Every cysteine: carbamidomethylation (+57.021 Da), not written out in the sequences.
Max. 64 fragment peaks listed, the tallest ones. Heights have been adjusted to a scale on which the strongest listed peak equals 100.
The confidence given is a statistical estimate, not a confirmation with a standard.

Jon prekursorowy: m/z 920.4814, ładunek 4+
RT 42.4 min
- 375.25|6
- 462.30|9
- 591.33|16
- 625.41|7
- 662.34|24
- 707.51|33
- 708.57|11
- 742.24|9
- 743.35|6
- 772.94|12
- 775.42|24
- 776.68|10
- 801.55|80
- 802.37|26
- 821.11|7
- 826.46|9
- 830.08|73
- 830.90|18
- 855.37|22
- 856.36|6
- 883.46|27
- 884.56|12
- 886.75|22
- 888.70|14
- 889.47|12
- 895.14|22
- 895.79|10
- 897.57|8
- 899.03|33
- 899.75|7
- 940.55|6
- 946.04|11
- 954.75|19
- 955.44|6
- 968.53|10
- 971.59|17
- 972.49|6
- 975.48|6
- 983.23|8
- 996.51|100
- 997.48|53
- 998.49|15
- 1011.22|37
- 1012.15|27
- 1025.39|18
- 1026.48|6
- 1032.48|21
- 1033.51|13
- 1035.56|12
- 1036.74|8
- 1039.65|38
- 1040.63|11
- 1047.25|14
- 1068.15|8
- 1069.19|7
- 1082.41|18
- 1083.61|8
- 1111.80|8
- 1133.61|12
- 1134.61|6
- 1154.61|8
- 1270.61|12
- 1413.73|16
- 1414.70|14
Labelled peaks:
y3	375.25
y4	462.30
y5	591.33
b6	625.41
y6	662.34
y14++	707.51
y15++	772.94
y7	775.42
y16++	801.55
y17++	830.08
b8	883.46
b8 iso1	884.56
y18++	886.75
b18++	954.75
a9	968.53
y20++	971.59
y9	975.48
b9	996.51
b9 iso1	997.48
b19++	1011.22
y10	1032.48
y10 iso1	1033.51
y21++	1035.56
b20++	1039.65
b21++	1068.15
b22++	1133.61
y14	1413.73
y14 iso1	1414.70
Best match: VAELIVEEIPN(deam)GACLQLGIGGMPNAVGSLIAESDLK (prob. 0.85)
Modified residues: deamidation on N11 | Explained intensity: 63% | Cleavages seen: 17 of 35 | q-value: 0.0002 | Order not fixed by the main ion series: V1-V6, P10-L15, L17-G18, P23-V26, S28-L29, D34-K36

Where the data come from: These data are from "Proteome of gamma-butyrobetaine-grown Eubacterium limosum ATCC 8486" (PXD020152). Sample organism: Eubacterium limosum. The sample: strain: ATCC 8486; genome: CP019962.1; material: cells; treatment: gamma-butyrobetaine as growth substrate; dose: 50 mM; medium: defined anaerobic low salt medium. The protease used was trypsin. The data come from Orbitrap Fusion. Fragment tolerance: 0.5 m/z.